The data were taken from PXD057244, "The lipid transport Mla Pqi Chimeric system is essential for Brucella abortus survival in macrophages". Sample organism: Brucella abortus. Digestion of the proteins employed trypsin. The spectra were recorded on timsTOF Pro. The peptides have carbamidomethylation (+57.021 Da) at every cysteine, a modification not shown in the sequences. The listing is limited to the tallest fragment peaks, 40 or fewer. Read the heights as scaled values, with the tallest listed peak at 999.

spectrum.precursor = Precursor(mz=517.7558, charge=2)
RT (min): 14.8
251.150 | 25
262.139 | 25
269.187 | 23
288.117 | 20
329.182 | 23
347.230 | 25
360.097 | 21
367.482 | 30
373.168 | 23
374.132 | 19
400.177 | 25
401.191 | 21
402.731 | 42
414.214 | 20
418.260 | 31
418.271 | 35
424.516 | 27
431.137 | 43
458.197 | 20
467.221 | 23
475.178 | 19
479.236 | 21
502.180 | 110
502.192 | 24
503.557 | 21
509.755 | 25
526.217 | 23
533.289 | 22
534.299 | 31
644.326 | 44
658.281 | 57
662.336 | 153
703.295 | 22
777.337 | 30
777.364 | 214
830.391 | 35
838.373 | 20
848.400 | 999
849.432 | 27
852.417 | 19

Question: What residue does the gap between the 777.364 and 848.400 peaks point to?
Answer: A gap of 71.036 fits alanine (A), residue mass 71.037.

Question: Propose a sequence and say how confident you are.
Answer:
- SVADEDALSK [99%]

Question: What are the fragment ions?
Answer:
347.230: y3
373.168: b4
418.271: y4
533.289: y5
644.326: y6-H2O
662.336: y6
777.364: y7
830.391: y8-H2O
848.400: y8

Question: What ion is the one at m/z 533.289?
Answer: What appears at m/z 533.289 is y5, namely the last 5 residues (DALSK), charge 1+.

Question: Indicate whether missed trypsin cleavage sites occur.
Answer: Missed cleavages: none.